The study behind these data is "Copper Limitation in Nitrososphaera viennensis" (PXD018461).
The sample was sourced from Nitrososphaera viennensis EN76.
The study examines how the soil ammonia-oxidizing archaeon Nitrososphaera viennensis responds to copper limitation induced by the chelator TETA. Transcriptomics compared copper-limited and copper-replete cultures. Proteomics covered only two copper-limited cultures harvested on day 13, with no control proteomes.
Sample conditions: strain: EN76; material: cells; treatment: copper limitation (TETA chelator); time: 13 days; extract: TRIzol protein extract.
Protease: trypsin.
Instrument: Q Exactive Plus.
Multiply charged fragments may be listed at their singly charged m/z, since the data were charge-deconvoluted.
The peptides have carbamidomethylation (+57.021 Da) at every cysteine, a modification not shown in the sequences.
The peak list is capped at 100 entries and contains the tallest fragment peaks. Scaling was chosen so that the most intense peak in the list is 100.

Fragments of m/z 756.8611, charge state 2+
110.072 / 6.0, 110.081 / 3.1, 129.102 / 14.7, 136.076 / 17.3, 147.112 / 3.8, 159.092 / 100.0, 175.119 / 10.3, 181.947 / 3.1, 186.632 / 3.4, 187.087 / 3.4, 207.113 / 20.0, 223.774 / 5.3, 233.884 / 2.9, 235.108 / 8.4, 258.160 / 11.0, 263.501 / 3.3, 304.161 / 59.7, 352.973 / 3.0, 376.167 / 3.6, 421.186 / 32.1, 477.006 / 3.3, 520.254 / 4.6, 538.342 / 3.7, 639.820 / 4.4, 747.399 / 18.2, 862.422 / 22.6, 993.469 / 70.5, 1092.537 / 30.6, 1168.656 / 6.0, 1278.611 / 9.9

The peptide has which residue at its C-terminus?
R, arginine.

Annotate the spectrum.
y1 = 175.12; y2 = 304.16; y6 = 747.40; y7 = 862.42; y8 = 993.47; y9 = 1092.54; y10 = 1278.61; b2 = 235.11; b3 = 421.19; b4 = 520.25; a2 = 207.11; imm. Y = 136.08; imm. W = 159.09

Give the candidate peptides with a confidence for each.
YAWVMDSIKDER
ID confidence: near certain

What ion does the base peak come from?
m/z 159.092, ion imm. W, the immonium ion of tryptophan.

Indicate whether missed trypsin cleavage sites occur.
It contains 1, located after K9.